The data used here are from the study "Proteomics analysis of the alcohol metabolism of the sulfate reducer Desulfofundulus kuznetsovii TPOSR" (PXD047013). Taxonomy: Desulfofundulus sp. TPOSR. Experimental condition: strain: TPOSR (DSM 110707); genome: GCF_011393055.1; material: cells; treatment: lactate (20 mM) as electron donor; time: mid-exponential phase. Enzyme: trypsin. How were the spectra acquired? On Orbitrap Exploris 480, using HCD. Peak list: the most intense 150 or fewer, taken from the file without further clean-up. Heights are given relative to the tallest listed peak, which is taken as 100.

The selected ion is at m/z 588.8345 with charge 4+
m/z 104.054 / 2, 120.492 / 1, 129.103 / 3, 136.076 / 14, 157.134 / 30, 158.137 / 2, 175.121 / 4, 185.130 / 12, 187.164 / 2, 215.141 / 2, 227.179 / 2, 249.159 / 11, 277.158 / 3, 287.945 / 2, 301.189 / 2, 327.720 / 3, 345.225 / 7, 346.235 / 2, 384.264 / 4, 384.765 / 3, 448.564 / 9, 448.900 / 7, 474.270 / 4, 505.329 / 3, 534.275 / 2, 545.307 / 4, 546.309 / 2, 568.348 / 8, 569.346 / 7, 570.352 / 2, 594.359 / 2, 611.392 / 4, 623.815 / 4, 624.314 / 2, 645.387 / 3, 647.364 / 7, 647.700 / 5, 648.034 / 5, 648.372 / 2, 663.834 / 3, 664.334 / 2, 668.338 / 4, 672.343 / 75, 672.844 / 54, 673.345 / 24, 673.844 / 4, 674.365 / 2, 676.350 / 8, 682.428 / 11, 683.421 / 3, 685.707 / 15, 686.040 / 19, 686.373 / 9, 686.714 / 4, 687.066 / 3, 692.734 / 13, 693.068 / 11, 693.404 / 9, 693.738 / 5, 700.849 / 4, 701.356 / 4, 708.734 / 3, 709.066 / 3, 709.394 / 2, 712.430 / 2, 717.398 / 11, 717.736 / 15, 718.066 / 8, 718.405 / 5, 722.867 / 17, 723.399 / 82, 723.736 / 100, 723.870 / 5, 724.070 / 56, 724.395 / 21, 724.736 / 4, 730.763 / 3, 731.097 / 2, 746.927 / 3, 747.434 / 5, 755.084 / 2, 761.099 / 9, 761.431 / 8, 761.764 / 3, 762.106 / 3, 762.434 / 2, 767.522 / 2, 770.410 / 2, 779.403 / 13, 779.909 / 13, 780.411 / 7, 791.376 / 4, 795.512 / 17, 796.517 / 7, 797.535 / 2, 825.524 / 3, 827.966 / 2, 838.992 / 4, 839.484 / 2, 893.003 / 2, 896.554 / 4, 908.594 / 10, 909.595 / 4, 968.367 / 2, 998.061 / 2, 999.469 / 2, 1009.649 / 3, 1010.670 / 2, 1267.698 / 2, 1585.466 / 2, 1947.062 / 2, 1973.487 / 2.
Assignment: ALIDRLLLTPGRIEDMAEGLR
Posterior probability: 99%
Calculated monoisotopic mass: 2351.2995 Da; Precursor mass error: +4.0 ppm; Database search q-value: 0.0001; Protein match: Gamma-glutamyl phosphate reductase (proA, A0A1M6FHS5); Position in protein: 68-88; Residues the ladder does not order: R5-L6, G11-E14, G19-L20
Assignments: 104.054 -> Imm-M, 157.134 -> a2, 158.137 -> a2 iso1, 175.121 -> y1, 185.130 -> b2, 215.141 -> internal LT, 345.225 -> y3, 448.564 -> y12+++, 448.900 -> y12+++ iso1, 474.270 -> y4, 505.329 -> b9++, 545.307 -> y5, 546.309 -> y5 iso1, 623.815 -> y11++, 624.314 -> y11++ iso1, 647.364 -> y17+++, 647.700 -> y17+++ iso1, 648.034 -> y17+++ iso2, 648.372 -> y17+++ iso3, 663.834 -> y12-NH3++, 664.334 -> y12-NH3++ iso1, 668.338 -> internal PGRIED, 672.343 -> y12++, 672.844 -> y12++ iso1, 673.345 -> y12++ iso2, 673.844 -> y12++ iso3, 676.350 -> y6, 682.428 -> b6, 685.707 -> y18+++, 686.040 -> y18+++ iso1, 686.373 -> y18+++ iso2, 686.714 -> y18+++ iso3, 722.867 -> y13++, 723.399 -> y19+++, 723.736 -> y19+++ iso1, 724.070 -> y19+++ iso2, 761.099 -> y20+++, 761.431 -> y20+++ iso1, 761.764 -> y20+++ iso2, 767.522 -> a7, 770.410 -> y14-H2O++, 779.403 -> y14++, 779.909 -> y14++ iso1, 780.411 -> y14++ iso2, 791.376 -> y7, 795.512 -> b7, 796.517 -> b7 iso1, 838.992 -> b15++, 908.594 -> b8, 909.595 -> b8 iso1, 1009.649 -> b9